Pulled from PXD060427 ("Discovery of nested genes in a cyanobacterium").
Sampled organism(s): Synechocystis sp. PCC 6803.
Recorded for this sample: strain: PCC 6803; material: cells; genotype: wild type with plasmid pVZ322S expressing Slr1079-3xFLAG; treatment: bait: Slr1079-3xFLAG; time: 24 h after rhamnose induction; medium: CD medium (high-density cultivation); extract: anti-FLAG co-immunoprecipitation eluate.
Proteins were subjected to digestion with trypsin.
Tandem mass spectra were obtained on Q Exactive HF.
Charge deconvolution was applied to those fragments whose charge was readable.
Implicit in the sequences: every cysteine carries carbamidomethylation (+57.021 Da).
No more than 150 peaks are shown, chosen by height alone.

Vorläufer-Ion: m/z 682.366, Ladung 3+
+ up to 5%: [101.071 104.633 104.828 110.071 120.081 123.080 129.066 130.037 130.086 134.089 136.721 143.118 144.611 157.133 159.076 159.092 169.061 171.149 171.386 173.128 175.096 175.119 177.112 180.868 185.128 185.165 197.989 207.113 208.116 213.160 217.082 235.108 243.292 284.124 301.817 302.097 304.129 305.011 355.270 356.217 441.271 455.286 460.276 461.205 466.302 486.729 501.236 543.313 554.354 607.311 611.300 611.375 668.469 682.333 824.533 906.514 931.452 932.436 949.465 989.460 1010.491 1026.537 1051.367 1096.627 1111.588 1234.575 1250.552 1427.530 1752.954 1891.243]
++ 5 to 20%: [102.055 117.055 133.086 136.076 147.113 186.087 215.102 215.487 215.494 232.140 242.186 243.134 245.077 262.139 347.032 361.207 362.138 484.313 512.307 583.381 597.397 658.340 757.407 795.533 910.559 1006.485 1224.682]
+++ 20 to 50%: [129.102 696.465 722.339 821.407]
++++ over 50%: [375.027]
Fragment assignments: 101.071 imm Q, 102.055 imm E, 129.102 y1-H2O, 130.086 y1-NH3, 147.113 y1, 242.186 b2, 262.139 y2, 302.097 internal DEG, 355.270 b3, 356.217 internal IEI, 361.207 y3, 362.138 internal VDM(ox), 441.271 internal EIVV, 455.286 internal IEIV, 460.276 y4, 461.205 internal VDM(ox)V, 466.302 b4-H2O, 484.313 b4, 543.313 y5-CH4SO, 597.397 b5, 607.311 y5, 658.340 y6-CH4SO, 668.469 a6, 696.465 b6, 722.339 y6, 757.407 y7-CH4SO, 795.533 b7, 821.407 y7, 910.559 b8, 931.452 y8-H2O, 932.436 y8-NH3, 949.465 y8, 989.460 y9-NH3, 1006.485 y9, 1096.627 b10, 1224.682 b11, 1250.552 y11
Top candidate: LKIEIVVDEGQVDM(ox)VVDK
Chance of being right: 0.99
Modified residues: oxidation on M14
Molecular formula: C89H153N21O31S
Matched intensity: 48%
Bonds covered: 16 of 17
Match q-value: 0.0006
Source protein: Nitrogen regulatory protein P-II (glnB, Q55247)
Species: Synechocystis sp.
Observed mass: 2044.076 Da
Residues the ladder does not order: L1-K2